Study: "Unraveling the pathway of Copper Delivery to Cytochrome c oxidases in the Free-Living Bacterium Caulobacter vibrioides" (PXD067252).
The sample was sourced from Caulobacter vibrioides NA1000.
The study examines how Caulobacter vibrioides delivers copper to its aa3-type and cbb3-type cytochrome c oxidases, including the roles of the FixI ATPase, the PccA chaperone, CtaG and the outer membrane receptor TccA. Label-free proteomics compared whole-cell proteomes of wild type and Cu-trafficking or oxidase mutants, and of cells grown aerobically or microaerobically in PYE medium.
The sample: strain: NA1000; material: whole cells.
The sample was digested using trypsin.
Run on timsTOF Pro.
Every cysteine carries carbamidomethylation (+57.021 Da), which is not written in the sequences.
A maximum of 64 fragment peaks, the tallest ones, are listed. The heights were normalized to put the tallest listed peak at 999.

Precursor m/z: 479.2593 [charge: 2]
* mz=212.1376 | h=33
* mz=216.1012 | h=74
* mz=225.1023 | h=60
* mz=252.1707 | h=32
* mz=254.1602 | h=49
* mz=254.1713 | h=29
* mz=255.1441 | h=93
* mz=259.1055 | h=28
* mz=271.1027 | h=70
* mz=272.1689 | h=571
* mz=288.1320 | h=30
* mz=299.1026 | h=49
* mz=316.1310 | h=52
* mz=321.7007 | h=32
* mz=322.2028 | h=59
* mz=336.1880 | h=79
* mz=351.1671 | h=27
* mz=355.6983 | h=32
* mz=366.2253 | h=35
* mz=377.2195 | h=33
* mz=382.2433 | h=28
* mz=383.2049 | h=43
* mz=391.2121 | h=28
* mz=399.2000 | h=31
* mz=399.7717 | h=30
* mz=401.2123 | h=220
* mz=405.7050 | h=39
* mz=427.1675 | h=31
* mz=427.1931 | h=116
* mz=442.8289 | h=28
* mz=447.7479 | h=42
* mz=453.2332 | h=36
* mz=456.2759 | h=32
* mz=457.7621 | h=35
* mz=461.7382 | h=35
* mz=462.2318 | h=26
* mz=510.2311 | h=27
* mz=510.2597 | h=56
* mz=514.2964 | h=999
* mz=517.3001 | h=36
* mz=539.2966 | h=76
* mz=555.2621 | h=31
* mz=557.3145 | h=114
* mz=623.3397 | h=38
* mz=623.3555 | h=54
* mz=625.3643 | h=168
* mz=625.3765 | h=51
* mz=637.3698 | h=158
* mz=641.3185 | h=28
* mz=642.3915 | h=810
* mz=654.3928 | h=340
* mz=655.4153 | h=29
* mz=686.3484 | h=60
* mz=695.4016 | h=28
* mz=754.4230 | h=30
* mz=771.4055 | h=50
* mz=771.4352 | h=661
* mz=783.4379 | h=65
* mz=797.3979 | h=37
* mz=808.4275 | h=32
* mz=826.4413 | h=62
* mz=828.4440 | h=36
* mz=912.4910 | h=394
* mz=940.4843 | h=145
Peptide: ASERLERP [75%] or something unlisted [25%]
Measured neutral mass: 956.504 Da
Interpreted peaks:
* mz=212.1376 | h=33 | ann=?
* mz=216.1012 | h=74 | ann=?
* mz=225.1023 | h=60 | ann=?
* mz=252.1707 | h=32 | ann=?
* mz=254.1602 | h=49 | ann=y2-H2O
* mz=254.1713 | h=29 | ann=?
* mz=255.1441 | h=93 | ann=y2-NH3
* mz=259.1055 | h=28 | ann=?
* mz=271.1027 | h=70 | ann=?
* mz=272.1689 | h=571 | ann=y2
* mz=288.1320 | h=30 | ann=?
* mz=299.1026 | h=49 | ann=?
* mz=316.1310 | h=52 | ann=?
* mz=321.7007 | h=32 | ann=?
* mz=322.2028 | h=59 | ann=?
* mz=336.1880 | h=79 | ann=?
* mz=351.1671 | h=27 | ann=?
* mz=355.6983 | h=32 | ann=?
* mz=366.2253 | h=35 | ann=?
* mz=377.2195 | h=33 | ann=?
* mz=382.2433 | h=28 | ann=?
* mz=383.2049 | h=43 | ann=y3-H2O
* mz=391.2121 | h=28 | ann=y6-H2O²⁺
* mz=399.2000 | h=31 | ann=?
* mz=399.7717 | h=30 | ann=?
* mz=401.2123 | h=220 | ann=y3
* mz=405.7050 | h=39 | ann=?
* mz=427.1675 | h=31 | ann=?
* mz=427.1931 | h=116 | ann=b4-NH3
* mz=442.8289 | h=28 | ann=?
* mz=447.7479 | h=42 | ann=?
* mz=453.2332 | h=36 | ann=?
* mz=456.2759 | h=32 | ann=?
* mz=457.7621 | h=35 | ann=?
* mz=461.7382 | h=35 | ann=?
* mz=462.2318 | h=26 | ann=?
* mz=510.2311 | h=27 | ann=?
* mz=510.2597 | h=56 | ann=?
* mz=514.2964 | h=999 | ann=y4
* mz=517.3001 | h=36 | ann=?
* mz=539.2966 | h=76 | ann=b5-H2O
* mz=555.2621 | h=31 | ann=?
* mz=557.3145 | h=114 | ann=b5
* mz=623.3397 | h=38 | ann=?
* mz=623.3555 | h=54 | ann=?
* mz=625.3643 | h=168 | ann=?
* mz=625.3765 | h=51 | ann=?
* mz=637.3698 | h=158 | ann=?
* mz=641.3185 | h=28 | ann=?
* mz=642.3915 | h=810 | ann=?
* mz=654.3928 | h=340 | ann=?
* mz=655.4153 | h=29 | ann=?
* mz=686.3484 | h=60 | ann=b6
* mz=695.4016 | h=28 | ann=?
* mz=754.4230 | h=30 | ann=?
* mz=771.4055 | h=50 | ann=?
* mz=771.4352 | h=661 | ann=?
* mz=783.4379 | h=65 | ann=?
* mz=797.3979 | h=37 | ann=?
* mz=808.4275 | h=32 | ann=?
* mz=826.4413 | h=62 | ann=?
* mz=828.4440 | h=36 | ann=?
* mz=912.4910 | h=394 | ann=?
* mz=940.4843 | h=145 | ann=?